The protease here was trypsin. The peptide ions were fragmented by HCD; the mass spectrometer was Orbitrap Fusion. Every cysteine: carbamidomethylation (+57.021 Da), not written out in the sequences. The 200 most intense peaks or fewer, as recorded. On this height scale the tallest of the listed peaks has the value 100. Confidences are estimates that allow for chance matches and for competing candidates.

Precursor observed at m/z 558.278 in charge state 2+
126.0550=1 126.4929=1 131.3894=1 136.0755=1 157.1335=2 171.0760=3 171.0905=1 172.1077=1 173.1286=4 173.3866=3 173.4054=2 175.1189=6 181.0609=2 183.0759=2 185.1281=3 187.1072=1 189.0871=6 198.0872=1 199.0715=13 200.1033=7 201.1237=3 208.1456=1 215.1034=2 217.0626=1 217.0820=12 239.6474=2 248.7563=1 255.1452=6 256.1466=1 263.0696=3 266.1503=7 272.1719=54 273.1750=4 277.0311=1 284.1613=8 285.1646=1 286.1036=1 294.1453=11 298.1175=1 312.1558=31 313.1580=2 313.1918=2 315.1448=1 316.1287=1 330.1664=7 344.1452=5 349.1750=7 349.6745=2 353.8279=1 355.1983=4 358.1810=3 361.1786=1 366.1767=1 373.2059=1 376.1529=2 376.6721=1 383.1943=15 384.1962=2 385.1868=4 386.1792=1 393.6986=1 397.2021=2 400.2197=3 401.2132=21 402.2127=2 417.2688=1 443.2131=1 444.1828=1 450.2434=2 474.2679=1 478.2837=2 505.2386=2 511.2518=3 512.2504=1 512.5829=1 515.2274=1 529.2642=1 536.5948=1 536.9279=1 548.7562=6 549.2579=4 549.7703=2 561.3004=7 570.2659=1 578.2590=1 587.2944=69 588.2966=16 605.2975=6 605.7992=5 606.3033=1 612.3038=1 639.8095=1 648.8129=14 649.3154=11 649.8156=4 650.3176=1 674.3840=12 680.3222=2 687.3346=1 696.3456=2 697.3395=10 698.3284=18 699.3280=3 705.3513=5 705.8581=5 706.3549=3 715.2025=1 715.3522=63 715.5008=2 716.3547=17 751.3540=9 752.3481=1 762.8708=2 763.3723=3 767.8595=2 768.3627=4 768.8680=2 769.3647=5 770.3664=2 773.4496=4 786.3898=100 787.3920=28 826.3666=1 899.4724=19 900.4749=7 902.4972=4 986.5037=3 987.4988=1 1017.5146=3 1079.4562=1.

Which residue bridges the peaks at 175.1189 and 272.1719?
The gap comes to 97.0530. The residue that fits is proline (P), residue mass 97.0528.

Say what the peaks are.
175.1189,y1
272.1719,y2
401.2132,y3
587.2944,y4
358.1810,y5(2+)
786.3898,y6
393.6986,y6(2+)
899.4724,y7
450.2434,y7(2+)
986.5037,y8
217.0820,b2
330.1664,b3
529.2642,b5
255.1452,y2-NH3
570.2659,y4-NH3
349.1750,y5-H2O(2+)
769.3647,y6-NH3
385.1868,y6-NH3(2+)
199.0715,b2-H2O
312.1558,b3-H2O
383.1943,b4-H2O
511.2518,b5-H2O
826.3666,b7-H2O
189.0871,a2
549.7703,precursor-NH3(2+)
157.1335,int. IA-CO
172.1077,int. AQ-CO
173.1286,int. SI-CO
185.1281,int. IA
200.1033,int. AQ
201.1237,int. SI
298.1175,int. WE-H2O
315.1448,int. QW
316.1287,int. WE
386.1792,int. AQW
400.2197,int. SIAQ
515.2274,int. AQWE
256.1466,y2-NH3 iso1
273.1750,y2 iso1
313.1580,b3-H2O iso1
349.6745,y5-H2O(2+) iso1
384.1962,b4-H2O iso1
402.2127,y3 iso1
512.2504,b5-H2O iso1
588.2966,y4 iso1
770.3664,y6-NH3 iso1
787.3920,y6 iso1
900.4749,y7 iso1
987.4988,y8 iso1

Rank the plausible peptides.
{"ESIAQWEPR": "high"}
Likely also present: VDEVLSIEGR (2+), giving b2 215.1034, b3 344.1452, b4 443.2131, y4 474.2679, y5 561.3004, y6 674.3840, y7 773.4496, y8 902.4972